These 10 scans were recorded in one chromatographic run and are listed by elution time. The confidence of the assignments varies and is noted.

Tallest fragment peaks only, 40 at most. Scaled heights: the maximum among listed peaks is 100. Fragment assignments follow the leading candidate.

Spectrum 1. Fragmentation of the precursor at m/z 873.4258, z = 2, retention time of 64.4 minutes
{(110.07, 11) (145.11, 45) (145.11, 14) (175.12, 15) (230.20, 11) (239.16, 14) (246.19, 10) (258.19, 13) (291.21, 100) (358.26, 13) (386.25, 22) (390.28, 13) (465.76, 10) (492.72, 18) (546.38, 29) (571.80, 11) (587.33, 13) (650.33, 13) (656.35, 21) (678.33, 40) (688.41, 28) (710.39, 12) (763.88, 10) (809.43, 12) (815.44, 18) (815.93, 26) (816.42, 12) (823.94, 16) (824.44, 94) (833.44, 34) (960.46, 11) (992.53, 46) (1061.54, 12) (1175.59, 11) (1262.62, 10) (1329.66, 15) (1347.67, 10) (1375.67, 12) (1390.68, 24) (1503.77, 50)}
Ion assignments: no ion series assigned
ID: no reliable match

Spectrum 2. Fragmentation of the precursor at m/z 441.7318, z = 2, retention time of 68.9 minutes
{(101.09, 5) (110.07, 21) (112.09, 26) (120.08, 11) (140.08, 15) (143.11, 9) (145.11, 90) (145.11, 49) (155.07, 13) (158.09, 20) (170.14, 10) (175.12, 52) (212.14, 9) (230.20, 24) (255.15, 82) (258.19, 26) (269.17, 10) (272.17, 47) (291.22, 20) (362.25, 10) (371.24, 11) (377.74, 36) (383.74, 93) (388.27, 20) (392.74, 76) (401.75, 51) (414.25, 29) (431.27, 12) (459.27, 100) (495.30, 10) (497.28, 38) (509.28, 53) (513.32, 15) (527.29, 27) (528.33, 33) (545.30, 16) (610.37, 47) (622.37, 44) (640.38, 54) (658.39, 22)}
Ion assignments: 255.15 y2-NH3+, 175.12 y1+, 272.17 y2+, 622.37 y5+, 112.09 immonium R-NH3, 158.09 y1-NH3+
ID: (ac)-MSPPRPR
How sure: about even

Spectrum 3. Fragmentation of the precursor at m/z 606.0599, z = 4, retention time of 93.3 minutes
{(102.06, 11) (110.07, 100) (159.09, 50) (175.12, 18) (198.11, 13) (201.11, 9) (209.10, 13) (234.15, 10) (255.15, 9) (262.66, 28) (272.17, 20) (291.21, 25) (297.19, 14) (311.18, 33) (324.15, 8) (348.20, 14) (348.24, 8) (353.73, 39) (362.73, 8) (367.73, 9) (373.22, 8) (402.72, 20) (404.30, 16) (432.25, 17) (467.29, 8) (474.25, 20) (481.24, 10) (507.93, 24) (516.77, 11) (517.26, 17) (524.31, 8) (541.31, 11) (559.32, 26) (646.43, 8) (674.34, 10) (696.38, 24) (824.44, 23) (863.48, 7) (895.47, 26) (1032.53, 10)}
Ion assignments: 110.07 immonium H, 159.09 immonium W, 311.18 b5-H3PO4++, 262.66 b4-H3PO4++, 895.47 y8+, 559.32 y5+, 696.38 y6+, 824.44 y7+, 272.17 y2+, 175.12 y1+, 432.25 b7-H3PO4++, 209.10 int(HA), 541.31 y5-H2O+, 516.77 y9++, 102.06 immonium E, 1032.53 y9+, 481.24 b7++, 234.15 b3-H3PO4++, 367.73 b6-H3PO4++, 255.15 y2-NH3+, 324.15 int(WH), 467.29 b3-H3PO4+, 373.22 y3+, 524.31 b4-H3PO4+, 863.48 b7-H3PO4+
ID: (itraq4)-RPS(ph)GPIELGAWHAQHSVTPR via the M+1 peak
How sure: highly likely

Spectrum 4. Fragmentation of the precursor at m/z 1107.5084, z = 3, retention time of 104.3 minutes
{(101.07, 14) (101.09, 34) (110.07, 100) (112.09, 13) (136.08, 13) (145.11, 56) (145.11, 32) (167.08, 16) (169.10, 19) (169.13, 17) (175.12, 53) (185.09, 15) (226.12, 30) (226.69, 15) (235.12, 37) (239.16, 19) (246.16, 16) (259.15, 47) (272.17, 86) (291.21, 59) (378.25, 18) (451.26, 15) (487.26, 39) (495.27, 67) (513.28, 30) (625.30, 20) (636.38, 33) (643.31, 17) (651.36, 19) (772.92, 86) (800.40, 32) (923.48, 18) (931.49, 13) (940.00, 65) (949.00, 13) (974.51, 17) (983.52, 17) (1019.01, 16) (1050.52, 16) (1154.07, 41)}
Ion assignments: no ion series assigned
ID: not identified

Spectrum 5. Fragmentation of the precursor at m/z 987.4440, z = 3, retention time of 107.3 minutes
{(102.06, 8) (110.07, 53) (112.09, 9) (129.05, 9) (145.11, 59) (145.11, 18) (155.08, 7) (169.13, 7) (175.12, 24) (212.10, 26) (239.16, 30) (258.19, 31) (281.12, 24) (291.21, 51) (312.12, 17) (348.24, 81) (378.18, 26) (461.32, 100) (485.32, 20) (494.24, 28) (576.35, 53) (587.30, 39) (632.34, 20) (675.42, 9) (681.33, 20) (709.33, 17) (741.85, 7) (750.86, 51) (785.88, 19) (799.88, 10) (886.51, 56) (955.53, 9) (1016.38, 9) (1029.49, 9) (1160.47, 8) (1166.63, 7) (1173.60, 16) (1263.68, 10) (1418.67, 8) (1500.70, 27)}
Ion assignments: no ion series assigned
ID: unknown

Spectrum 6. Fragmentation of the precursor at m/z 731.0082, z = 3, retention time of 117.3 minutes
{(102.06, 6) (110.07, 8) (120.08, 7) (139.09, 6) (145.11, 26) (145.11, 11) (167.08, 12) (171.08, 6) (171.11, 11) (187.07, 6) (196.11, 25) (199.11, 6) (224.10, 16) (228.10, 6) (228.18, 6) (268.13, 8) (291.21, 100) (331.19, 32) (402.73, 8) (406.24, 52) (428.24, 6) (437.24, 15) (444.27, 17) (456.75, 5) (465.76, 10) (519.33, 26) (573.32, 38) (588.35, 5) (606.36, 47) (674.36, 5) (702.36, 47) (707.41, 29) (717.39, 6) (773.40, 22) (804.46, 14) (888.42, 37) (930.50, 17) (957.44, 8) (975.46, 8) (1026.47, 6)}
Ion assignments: 291.21 y1+, 406.24 y2+, 702.36 b4+, 606.36 y4+, 573.32 b3+, 888.42 b6+, 331.19 b1+, 707.41 y5+, 519.33 y3+, 145.11 cleaved tag, 773.40 b5+, 444.27 b2+, 930.50 y8-H3PO4+, 437.24 y7-H3PO4++, 804.46 y6+, 171.11 int(PT-CO), 465.76 y8-H3PO4++, 957.44 b7-H2O+, 975.46 b7+, 402.73 y6++, 187.07 int(AD), 102.06 immonium E, 199.11 int(PT), 674.36 a4+, 588.35 y4-H2O+
ID: (itraq4)-WLEEADSSTGS(ph)PTSIDK(itraq4)
How sure: highly likely

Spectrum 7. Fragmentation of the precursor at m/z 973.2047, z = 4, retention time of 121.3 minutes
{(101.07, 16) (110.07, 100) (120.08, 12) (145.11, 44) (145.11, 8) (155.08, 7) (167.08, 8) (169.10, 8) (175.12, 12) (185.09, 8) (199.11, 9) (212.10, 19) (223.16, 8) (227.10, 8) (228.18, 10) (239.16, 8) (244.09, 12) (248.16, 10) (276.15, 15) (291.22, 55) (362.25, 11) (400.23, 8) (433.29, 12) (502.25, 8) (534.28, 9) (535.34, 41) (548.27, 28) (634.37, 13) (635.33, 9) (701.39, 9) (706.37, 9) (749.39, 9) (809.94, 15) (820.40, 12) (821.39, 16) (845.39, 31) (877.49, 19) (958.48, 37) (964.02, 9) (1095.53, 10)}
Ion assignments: no ion series assigned
ID: no reliable match

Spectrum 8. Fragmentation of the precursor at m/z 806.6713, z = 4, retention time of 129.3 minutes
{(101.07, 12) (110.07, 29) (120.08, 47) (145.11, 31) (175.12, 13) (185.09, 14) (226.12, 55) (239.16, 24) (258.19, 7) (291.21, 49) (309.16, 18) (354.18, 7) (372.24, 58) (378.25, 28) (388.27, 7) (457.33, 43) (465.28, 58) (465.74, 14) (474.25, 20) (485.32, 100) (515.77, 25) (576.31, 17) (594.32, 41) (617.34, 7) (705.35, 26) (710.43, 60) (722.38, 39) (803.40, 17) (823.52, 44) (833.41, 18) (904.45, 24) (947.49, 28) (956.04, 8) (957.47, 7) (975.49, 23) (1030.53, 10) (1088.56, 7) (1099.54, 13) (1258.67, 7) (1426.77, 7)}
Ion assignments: no ion series assigned
ID: no peptide assigned

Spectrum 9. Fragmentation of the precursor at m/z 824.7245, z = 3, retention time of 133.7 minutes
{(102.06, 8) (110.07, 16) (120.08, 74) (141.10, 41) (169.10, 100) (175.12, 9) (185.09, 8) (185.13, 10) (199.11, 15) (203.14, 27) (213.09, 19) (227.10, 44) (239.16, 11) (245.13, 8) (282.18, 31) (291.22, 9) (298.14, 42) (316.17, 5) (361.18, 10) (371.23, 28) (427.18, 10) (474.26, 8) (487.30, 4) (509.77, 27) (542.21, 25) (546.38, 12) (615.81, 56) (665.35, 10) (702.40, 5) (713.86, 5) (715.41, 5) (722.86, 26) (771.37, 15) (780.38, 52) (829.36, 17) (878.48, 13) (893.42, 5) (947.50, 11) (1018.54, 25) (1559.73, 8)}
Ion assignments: no ion series assigned
ID: no peptide assigned

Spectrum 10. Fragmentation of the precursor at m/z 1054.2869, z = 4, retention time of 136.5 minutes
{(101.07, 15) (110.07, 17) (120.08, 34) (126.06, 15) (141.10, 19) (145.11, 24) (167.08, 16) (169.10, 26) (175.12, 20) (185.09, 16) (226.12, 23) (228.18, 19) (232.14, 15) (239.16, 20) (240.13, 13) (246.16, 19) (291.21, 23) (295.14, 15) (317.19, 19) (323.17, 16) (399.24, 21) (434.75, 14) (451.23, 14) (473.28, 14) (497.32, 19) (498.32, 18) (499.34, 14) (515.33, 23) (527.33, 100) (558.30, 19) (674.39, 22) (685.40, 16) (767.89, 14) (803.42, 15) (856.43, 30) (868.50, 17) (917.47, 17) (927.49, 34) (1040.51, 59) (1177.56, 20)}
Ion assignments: no ion series assigned
ID: not identified

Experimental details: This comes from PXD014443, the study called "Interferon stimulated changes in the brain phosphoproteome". Material from Mus musculus was analysed. The proteins were cleaved with trypsin. Data acquired on Q Exactive.